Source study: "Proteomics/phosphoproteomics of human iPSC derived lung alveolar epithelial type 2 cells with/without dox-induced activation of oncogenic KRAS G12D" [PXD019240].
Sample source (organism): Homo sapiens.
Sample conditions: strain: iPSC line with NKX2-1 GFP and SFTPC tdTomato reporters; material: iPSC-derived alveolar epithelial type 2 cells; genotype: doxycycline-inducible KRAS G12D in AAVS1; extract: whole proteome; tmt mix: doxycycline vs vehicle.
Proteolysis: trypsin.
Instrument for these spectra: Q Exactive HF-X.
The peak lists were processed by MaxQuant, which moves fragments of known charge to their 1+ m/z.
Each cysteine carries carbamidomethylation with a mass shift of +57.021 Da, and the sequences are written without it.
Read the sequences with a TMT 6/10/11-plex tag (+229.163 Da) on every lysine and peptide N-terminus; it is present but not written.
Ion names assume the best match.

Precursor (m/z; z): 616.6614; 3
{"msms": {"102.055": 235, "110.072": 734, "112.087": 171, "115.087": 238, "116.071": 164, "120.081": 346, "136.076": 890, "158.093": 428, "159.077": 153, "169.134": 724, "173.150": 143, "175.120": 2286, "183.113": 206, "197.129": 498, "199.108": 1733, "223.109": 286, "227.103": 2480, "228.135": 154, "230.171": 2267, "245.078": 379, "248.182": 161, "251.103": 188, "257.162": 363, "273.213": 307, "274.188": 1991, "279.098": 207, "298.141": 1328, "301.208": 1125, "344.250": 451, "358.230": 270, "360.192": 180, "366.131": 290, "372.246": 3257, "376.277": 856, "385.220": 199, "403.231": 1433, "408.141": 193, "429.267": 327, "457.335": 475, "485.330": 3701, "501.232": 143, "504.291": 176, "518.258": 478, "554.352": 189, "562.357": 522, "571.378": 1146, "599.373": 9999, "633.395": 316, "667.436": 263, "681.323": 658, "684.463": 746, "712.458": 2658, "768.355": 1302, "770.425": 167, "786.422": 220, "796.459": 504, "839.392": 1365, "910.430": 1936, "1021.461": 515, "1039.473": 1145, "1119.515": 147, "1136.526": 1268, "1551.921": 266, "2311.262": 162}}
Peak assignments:
175.120,y1 +R
274.188,y2 +V
403.231,y3 +E
518.258,y4 +D
681.323,y5 +Y
768.355,y6 +S
839.392,y7 +A
910.430,y8 +A
1039.473,y9 +E
1136.526,y10 +P
301.208,b1 +A
372.246,b2 +A
485.330,b3 +L
599.373,b4 +N
712.458,b5 +L
158.093,y1-NH3
257.162,y2-NH3
385.220,y3-H2O
501.232,y4-NH3
1021.461,y9-H2O
273.213,a1
344.250,a2
457.335,a3
571.378,a4
684.463,a5
159.077,int. AS
199.108,int. PE-CO
223.109,int. SY-CO
227.103,int. PE
228.135,int. LN
245.078,int. DE
251.103,int. SY
279.098,int. YD
298.141,int. PEA
366.131,int. SYD
408.141,int. YDE
102.055,imm E
112.087,imm R-NH3
136.076,imm Y
230.171,cleaved tag
Peptide call: AALNLPEAASYDEVR
Confidence: very high, 99%
Other contenders: n/a
Precursor error: -0.2 ppm
Bonds covered: 14 of 14
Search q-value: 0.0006
Species: Homo sapiens